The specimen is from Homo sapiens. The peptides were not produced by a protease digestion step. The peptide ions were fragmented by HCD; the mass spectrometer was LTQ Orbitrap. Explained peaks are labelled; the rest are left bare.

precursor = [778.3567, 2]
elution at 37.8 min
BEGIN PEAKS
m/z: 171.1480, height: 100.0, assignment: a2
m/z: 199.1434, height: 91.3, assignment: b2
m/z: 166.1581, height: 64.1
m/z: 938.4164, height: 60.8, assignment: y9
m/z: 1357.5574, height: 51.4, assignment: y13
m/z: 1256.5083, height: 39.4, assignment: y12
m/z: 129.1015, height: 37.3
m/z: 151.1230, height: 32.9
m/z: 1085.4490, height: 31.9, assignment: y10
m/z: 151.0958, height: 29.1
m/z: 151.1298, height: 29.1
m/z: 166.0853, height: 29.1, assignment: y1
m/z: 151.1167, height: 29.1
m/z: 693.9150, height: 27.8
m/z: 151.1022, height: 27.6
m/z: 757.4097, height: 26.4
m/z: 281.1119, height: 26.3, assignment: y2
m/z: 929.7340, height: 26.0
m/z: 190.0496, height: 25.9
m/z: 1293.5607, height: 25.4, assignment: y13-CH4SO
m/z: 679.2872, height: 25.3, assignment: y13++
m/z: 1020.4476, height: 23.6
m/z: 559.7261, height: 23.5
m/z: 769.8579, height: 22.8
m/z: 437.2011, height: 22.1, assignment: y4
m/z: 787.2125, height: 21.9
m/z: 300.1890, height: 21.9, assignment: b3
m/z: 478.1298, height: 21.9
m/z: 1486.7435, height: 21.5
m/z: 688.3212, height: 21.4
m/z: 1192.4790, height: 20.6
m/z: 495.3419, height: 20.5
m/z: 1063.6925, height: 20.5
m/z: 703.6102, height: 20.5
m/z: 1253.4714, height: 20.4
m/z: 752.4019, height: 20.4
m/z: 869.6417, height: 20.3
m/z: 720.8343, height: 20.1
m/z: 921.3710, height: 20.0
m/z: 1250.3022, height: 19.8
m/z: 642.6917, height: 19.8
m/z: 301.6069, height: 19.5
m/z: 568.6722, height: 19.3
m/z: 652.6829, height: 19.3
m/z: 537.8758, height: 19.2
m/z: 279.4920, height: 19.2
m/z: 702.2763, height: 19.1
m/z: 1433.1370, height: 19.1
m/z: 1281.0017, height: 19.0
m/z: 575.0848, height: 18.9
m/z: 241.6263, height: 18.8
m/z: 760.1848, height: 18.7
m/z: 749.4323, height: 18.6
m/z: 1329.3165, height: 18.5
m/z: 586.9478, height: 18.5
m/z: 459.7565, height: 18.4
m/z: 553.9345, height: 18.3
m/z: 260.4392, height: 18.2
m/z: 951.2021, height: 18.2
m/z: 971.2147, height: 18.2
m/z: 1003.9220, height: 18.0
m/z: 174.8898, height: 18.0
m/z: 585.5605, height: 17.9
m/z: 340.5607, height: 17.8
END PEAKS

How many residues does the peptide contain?
It has 15 residues.

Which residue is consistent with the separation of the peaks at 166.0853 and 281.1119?
Measured gap 115.0266 versus residue mass 115.0269: a match to aspartate (D).

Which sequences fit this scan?
* VVTGNM(ox)GSNDKVGDF, probability 99%

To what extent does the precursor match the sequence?
Using the theoretical m/z of 778.3565, one obtains an error of +0.3 ppm.

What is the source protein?
Desmoglein-1 (DSG1, Q02413), residues 393 to 407.

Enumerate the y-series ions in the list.
y1, y2, y4, y9, y10, y12 and y13.